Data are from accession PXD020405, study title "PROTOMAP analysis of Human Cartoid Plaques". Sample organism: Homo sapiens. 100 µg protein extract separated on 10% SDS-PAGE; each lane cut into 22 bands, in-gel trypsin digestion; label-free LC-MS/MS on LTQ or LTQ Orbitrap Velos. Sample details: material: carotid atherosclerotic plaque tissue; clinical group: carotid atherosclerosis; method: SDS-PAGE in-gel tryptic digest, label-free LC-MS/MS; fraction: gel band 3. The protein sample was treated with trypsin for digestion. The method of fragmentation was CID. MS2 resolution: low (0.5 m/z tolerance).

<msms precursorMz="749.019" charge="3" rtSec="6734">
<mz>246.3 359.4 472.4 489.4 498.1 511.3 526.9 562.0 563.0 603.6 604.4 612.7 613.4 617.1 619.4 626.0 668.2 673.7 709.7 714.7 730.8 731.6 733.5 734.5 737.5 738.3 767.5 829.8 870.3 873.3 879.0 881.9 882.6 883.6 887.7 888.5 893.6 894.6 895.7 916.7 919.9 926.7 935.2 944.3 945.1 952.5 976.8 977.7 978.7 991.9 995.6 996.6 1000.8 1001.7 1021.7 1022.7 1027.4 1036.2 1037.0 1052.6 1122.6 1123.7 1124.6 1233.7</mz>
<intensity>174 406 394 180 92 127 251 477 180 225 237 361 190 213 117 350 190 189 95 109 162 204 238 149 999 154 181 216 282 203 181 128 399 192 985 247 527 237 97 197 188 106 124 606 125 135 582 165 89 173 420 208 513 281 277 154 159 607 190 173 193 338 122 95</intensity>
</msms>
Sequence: TC(+71.04)NVDYDIGATQC(+57.02)NFILAR
Confidence: likely, 70%
Annotated peaks: 246.3 is y2, 359.4 is y3, 472.4 is y4, 489.4 is b4, 526.9 is b9^2+, 562.0 is y9^2+, 604.4 is b5, 612.7 is b11^2+, 617.1 is y11-H2O^2+, 619.4 is y5, 626.0 is y11^2+, 668.2 is b12-H2O^2+, 733.5 is y6, 734.5 is y6 M+1, 767.5 is b6, 882.6 is b7, 883.6 is b7 M+1, 887.7 is b15^2+, 893.6 is y7, 894.6 is y7 M+1, 935.2 is b16-H2O^2+, 944.3 is b16^2+, 995.6 is b8, 996.6 is b8 M+1, 1000.8 is b17^2+, 1021.7 is y8, 1022.7 is y8 M+1, 1036.2 is b18^2+, 1052.6 is b9, 1122.6 is y9, 1123.7 is b10, 1124.6 is b10 M+1, 1233.7 is y11-NH3